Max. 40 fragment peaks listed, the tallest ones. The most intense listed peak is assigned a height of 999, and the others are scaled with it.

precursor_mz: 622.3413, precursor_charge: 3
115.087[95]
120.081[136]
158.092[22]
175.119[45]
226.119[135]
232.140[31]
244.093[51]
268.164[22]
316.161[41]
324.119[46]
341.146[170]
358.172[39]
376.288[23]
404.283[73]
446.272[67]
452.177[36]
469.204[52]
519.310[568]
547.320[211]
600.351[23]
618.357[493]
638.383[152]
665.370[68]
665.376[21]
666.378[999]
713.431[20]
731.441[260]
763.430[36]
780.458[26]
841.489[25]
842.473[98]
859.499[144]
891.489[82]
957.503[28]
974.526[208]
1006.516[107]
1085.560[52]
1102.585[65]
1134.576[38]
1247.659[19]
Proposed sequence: (+304.21)-VDFPQDQLATLTGR 99%
Calculated mass: 1864.0015 Da | Intensity explained: 93% | Bonds covered: 12 of 13 | Observed mass: 1864.002 Da
Peak annotations: 120.08 immonium F, 158.09 y1-NH3, 175.12 y1, 226.12 int(PQ), 232.14 y2, 244.09 int(QD), 316.16 y3-NH3, 341.15 int(PQD), 376.29 a1, 404.28 b1, 446.27 y4, 469.20 int(PQDQ), 519.31 b2, 547.32 y5, 600.35 y6-H2O, 618.36 y6, 638.38 a3, 666.38 b3, 713.43 y7-H2O, 731.44 y7, 763.43 b4, 841.49 y8-H2O, 842.47 y8-NH3, 859.50 y8, 891.49 b5, 957.50 y9-NH3, 974.53 y9, 1006.52 b6, 1085.56 y10-NH3, 1102.59 y10, 1134.58 b7, 1247.66 b8

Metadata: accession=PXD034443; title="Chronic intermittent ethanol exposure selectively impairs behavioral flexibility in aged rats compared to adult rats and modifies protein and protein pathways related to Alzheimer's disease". The sample material stems from Rattus norvegicus. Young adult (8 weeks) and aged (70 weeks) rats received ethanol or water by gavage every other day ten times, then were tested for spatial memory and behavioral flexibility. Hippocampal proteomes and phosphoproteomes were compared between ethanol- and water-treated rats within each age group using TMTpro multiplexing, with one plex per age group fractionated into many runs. Conditions of this sample: material: hippocampus; time: aged (70 weeks old at start); tmt mix: ethanol gavage and water gavage rats; fraction: 2. The proteins underwent trypsin digestion. Instrument for these spectra: Q Exactive HF.